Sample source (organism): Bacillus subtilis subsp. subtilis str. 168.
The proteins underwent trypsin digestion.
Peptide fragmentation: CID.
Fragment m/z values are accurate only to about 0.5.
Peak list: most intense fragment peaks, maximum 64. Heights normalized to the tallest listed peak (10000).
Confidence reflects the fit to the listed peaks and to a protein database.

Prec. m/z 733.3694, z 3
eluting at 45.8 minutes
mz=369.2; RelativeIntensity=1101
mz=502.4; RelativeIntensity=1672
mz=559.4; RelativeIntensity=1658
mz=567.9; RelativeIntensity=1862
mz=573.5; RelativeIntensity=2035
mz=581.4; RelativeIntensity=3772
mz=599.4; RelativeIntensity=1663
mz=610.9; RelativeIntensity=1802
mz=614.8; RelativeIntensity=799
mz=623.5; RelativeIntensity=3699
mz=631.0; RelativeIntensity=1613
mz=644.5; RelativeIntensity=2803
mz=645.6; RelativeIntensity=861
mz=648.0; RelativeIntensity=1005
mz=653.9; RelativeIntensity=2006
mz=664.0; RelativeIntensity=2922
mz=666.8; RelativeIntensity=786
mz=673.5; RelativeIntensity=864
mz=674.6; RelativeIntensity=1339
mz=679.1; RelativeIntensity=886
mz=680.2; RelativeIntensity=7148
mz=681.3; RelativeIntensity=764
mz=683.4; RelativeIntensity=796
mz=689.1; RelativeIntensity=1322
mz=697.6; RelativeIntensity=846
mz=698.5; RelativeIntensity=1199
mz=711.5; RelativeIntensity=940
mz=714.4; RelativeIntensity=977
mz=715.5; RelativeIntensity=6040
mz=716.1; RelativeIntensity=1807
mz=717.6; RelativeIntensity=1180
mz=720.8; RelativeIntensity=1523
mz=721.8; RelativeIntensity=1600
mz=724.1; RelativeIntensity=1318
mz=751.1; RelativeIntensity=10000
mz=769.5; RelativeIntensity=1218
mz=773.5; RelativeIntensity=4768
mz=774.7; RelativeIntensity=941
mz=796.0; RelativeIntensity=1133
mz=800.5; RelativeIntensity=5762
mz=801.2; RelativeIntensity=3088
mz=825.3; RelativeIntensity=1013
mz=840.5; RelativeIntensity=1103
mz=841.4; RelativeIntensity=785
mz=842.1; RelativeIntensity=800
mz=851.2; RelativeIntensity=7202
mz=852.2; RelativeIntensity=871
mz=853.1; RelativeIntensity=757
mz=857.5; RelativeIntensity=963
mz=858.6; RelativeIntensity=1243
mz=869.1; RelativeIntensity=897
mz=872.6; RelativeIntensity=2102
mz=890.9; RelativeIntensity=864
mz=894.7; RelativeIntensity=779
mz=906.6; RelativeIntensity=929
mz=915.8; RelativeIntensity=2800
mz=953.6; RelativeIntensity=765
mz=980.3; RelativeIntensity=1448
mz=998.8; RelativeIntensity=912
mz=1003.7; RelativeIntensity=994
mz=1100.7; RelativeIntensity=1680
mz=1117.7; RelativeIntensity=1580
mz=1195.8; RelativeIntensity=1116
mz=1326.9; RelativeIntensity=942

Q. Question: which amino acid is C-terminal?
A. R (arginine).

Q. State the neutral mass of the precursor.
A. From (m/z − 1.00728) × 3 we get 2197.086 Da.

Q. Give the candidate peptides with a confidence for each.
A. [Gln->pyro-Glu]-QQEETVAALKNMVEAAKQAR, almost certain, 99%

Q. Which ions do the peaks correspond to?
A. {"502.4": "y_4", "573.5": "y_5", "644.5": "y_6", "773.5": "y_7", "872.6": "y_8", "1117.7": "y_10", "559.4": "y_10^2", "623.5": "y_11^2", "680.2": "y_12^2", "715.5": "y_13^2", "751.1": "y_14^2", "800.5": "y_15^2", "851.2": "y_16^2", "915.8": "y_17^2", "980.3": "y_18^2", "369.2": "b_3", "599.4": "b_5", "698.5": "b_6", "840.5": "b_8", "953.6": "b_9", "1195.8": "b_11", "1326.9": "b_12", "664.0": "b_12^2", "842.1": "y_16-18^2", "581.4": "b_5-18", "1003.7": "y_9 or b_19-18^2", "645.6": "y_6 13C", "774.7": "y_7 13C"}

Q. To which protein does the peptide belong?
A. 5-methyltetrahydropteroyltriglutamate--homocysteine methyltransferase (metE, P80877), residues 736 to 755.

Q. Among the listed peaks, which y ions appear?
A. y4, y5, y6, y7, y8, y10, y11, y12, y13, y14, y15, y16, y17 and y18.

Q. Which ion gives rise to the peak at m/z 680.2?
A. The peak at m/z 680.2 is assigned to y_12^2, which represents the last 12 residues (LKNMVEAAKQAR), charge 2+.

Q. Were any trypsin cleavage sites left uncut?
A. missed=2; after K10 and K17.